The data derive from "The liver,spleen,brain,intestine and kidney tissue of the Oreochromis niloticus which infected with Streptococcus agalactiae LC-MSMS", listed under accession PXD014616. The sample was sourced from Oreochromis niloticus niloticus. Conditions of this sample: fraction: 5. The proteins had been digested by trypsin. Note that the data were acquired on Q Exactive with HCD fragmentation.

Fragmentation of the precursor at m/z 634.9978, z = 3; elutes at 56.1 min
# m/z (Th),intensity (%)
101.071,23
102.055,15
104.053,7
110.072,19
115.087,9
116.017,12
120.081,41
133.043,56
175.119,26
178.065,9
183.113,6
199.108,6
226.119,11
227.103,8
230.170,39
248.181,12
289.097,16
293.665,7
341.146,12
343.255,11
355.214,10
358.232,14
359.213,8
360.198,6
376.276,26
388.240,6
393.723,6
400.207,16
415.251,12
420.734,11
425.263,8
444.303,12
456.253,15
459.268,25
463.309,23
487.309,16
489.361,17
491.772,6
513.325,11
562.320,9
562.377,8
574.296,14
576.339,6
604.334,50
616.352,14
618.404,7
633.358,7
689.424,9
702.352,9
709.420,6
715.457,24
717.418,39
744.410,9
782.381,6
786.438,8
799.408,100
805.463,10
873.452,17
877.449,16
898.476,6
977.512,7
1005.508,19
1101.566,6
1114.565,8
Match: (tmt)-ITC(cam)LC(cam)QVPQDVANR
Confidence: 0.99
PTMs: a TMT 6/10/11-plex tag on the N-terminus, carbamidomethylation on C3 and carbamidomethylation on C5
Chemical formula: C76[13C]4H136N23[15N]O25S2
Calculated monoisotopic mass: 1901.9654 Da
Bond coverage: 12 of 13
Protein: Alanine--tRNA ligase (AARS1, A0A669C6C7)
Position in protein: 907-920
Organism: Oreochromis niloticus
Measured neutral mass: 1901.972 Da
Ion assignments: {"101.071": "Imm-Q", "133.043": "Imm-C(cam)", "175.119": "y1", "230.170": "tag ion", "341.146": "int. PQD", "343.255": "b1", "360.198": "y3", "400.207": "y7(2+)", "444.303": "b2", "459.268": "y4", "574.296": "y5", "576.339": "a3", "604.334": "b3", "689.424": "a4", "702.352": "y6", "717.418": "b4", "782.381": "y7-NH3", "799.408": "y7", "877.449": "b5", "898.476": "y8", "977.512": "a6", "1005.508": "b6"}